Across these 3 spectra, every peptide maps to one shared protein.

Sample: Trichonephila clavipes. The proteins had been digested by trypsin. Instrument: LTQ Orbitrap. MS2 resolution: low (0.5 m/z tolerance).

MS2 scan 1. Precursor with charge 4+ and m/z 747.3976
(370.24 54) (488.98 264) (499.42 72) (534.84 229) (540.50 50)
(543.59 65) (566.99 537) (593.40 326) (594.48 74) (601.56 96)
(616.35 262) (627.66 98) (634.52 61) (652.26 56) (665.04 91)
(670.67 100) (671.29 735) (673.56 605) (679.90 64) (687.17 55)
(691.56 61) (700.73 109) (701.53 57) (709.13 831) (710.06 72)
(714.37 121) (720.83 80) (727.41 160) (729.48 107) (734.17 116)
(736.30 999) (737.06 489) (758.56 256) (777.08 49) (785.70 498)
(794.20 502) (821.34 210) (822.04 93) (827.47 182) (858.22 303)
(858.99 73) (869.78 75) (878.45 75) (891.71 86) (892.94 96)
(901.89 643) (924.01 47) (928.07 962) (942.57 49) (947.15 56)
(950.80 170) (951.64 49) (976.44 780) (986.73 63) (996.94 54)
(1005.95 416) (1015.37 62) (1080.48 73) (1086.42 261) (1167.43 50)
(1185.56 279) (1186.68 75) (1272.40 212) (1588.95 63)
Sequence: ISGGPSSQITSAVSQAVANVRPGSSPAVYAK
Confidence in the match: 0.99
Matched peaks:
488.98  y10++
566.99  y11++
593.40  b13++
601.56  y18+++
616.35  y12++
634.52  y19+++
673.56  y13++
687.17  y21+++
700.73  b15++
709.13  y14++
714.37  b8+
720.83  y22+++
727.41  b16-H2O++
736.30  b16++
758.56  y15++ or y23+++
785.70  b17++
794.20  y16++
821.34  b18++
827.47  b9+
858.22  y17++
878.45  b19++
891.71  y27+++
892.94  y18-NH3++ or y18-H2O++
901.89  y18++
928.07  b20++
950.80  y19++
976.44  y10+
986.73  y20++
996.94  b21-H2O++
1005.95  b21++
1015.37  b11+
1080.48  y22++
1086.42  b12+
1167.43  b13-H2O+
1185.56  b13+
1186.68  b13+ isotope
1272.40  b14+

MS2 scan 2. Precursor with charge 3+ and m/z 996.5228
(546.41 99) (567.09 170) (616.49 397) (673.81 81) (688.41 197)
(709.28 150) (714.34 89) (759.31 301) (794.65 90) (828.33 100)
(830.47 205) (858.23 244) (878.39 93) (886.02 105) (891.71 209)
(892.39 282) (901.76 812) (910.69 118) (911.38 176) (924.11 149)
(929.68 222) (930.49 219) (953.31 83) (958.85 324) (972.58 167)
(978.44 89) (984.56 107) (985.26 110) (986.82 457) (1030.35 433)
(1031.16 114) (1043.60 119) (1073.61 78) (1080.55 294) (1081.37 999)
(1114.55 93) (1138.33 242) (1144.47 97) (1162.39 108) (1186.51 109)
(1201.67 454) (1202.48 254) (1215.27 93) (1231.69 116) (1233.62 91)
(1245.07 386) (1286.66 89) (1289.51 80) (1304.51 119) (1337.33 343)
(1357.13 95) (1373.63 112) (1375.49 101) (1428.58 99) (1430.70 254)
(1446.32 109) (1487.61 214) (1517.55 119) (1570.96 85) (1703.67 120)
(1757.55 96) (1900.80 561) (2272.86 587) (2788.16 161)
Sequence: ISGGPSSEITSAVSQAVANVRPGSSPAVYAK
Confidence in the match: 0.99
Matched peaks:
616.49  y12++
828.33  b9+
830.47  y25+++
858.23  y17++
891.71  y27+++
892.39  y18-H2O++
901.76  y18++
910.69  y28+++
958.85  y30+++
986.82  y20++
1030.35  y21++
1080.55  y22++
1114.55  y11-H2O+
1186.51  b13+
1201.67  y24++
1231.69  y12+
1245.07  y25++
1304.51  b28++
1337.33  y27++
1357.13  y28-NH3++ or y28-H2O++
1428.58  y30-H2O++
1900.80  y19+
2272.86  y23+

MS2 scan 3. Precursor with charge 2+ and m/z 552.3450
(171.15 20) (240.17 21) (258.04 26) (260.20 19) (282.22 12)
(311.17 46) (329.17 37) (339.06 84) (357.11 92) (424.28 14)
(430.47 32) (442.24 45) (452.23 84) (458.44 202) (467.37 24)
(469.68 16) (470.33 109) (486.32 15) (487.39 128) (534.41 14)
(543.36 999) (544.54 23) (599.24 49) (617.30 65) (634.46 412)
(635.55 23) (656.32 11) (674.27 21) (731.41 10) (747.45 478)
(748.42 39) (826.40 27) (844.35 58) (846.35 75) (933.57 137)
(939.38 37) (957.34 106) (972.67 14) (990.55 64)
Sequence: IGSVIFGGILK
Confidence in the match: 0.99
Matched peaks:
171.15  b2+
240.17  b3-H2O+
258.04  b3+
260.20  y2+
329.17  a4+
339.06  b4-H2O+
357.11  b4+
430.47  y4+
442.24  a5+
452.23  b5-H2O+
458.44  y9-H2O++
467.37  y9++
470.33  b5+
487.39  y5+
543.36  p-H2O++
599.24  b6-H2O+
634.46  y6+
635.55  y6+ isotope
656.32  b7-H2O+
674.27  b7+
731.41  b8+
747.45  y7+
748.42  y7+ isotope
826.40  b9-H2O+
844.35  b9+
846.35  y8+
933.57  y9+
939.38  b10-H2O+
957.34  b10+
990.55  y10+

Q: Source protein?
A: Aciniform spidroin 1A variant 1 (AcSp1A1, A0A8X6WHC4).